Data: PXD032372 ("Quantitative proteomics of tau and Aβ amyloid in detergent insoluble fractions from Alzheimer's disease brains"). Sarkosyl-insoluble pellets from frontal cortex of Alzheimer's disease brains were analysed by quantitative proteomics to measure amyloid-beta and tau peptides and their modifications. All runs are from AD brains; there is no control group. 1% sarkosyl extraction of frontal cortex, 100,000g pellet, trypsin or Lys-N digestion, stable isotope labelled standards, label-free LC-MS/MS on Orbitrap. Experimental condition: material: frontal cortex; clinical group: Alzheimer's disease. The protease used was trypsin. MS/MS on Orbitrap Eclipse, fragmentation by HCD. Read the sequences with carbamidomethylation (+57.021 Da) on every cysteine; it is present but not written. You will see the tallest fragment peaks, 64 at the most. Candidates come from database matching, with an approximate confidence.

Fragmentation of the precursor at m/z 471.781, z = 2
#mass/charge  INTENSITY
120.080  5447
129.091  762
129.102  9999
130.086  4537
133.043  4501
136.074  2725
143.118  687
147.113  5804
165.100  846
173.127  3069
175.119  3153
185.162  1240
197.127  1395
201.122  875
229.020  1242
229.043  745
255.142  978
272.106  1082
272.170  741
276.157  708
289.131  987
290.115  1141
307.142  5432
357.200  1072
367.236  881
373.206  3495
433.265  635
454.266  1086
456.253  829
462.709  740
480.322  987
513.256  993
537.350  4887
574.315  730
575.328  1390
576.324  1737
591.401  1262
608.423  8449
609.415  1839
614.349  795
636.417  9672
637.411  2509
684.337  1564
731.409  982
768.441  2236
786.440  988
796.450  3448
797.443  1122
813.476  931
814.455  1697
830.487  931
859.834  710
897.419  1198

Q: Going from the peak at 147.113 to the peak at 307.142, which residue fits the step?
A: Subtraction gives 160.029, which matches the residue mass of cysteine (C) with carbamidomethylation (160.031).

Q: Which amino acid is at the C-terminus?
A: K = lysine.

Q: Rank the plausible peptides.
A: RPLLGVCK
Reliability: 99%
Other contenders: none in contention

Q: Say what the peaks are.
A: {"129.102": "y_1-H2O+", "130.086": "y_1-NH3+", "133.043": "imm(C(cam))", "147.113": "y_1+", "289.131": "y_2-H2O+", "290.115": "y_2-NH3+", "307.142": "y_2+", "480.322": "b_4+", "537.350": "b_5+", "576.324": "y_5+", "608.423": "a_6+", "636.417": "b_6+", "786.440": "y_7+", "796.450": "b_7+"}

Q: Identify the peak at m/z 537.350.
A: The annotation at m/z 537.350 is b_5+, which stands for the first 5 residues (RPLLG), charge 1+.

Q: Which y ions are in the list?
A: y1, y2, y5 and y7.

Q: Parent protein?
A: BCAS3 microtubule associated cell migration factor (BCAS3, Q9H6U6), residues 146 to 153.

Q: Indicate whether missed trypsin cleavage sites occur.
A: Count: 0.